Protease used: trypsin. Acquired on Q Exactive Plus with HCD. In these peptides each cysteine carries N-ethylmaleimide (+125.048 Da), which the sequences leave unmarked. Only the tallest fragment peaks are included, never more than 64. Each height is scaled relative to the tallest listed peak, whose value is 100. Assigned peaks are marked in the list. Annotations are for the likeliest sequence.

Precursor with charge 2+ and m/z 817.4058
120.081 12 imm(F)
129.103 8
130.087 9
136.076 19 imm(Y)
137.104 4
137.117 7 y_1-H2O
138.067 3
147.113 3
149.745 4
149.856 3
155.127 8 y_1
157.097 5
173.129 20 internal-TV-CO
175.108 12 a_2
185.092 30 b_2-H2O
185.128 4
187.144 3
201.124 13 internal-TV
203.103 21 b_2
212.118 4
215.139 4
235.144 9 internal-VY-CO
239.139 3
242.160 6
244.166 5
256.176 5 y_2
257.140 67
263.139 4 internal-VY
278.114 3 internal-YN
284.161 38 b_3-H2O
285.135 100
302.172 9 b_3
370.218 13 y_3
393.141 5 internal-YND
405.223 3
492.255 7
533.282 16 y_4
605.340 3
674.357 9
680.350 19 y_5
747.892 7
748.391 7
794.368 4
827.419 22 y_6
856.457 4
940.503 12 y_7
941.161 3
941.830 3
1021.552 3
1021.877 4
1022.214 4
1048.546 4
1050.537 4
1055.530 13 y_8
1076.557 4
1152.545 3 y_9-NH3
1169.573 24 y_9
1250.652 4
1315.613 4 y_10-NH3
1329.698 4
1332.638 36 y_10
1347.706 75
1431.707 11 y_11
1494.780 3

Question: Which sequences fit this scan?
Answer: TTVYNDLFFYNTK[Label:13C(6)15N(2)] (near certain)

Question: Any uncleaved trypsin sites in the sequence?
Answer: Missed sites: 0.